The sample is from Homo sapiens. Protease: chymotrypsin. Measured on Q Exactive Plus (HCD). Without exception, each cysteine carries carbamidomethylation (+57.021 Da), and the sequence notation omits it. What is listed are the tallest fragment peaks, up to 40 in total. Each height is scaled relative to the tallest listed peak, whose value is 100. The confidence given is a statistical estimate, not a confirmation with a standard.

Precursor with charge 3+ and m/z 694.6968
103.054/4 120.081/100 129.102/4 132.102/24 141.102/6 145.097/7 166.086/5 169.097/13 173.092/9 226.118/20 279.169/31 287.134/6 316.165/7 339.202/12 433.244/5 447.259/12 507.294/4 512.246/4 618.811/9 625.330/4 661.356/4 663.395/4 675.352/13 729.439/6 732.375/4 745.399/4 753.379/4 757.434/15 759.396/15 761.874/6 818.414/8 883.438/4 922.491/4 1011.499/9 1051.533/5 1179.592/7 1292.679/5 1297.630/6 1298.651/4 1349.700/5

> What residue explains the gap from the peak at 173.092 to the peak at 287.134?
gap=114.042; residue=asparagine (N); residue mass=114.043

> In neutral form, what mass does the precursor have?
2081.069 Da. Working: subtract the proton mass 1.00728 from the m/z, then multiply by 3.

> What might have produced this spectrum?
#1 TANPQLQEQMRPQLPAFL | near certain

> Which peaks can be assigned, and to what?
immonium F 120.081, y1 132.102, internal-PA-CO 141.102, a2 145.097, internal-PA 169.097, b2 173.092, internal-PQ 226.118, y2 279.169, b3 287.134, internal-PAF 316.165, internal-PQL 339.202, y4 447.259, internal-PQLPA 507.294, b5 512.246, b6 625.330, b13^2 761.874, b14^2 818.414, b11 1297.630

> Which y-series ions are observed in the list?
y1, y2 and y4.

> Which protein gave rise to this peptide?
Ubiquilin-2 (UBQLN2, Q9UHD9), residues 417 to 434.

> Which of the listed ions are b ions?
b2, b3, b5, b6, b11, b13 and b14.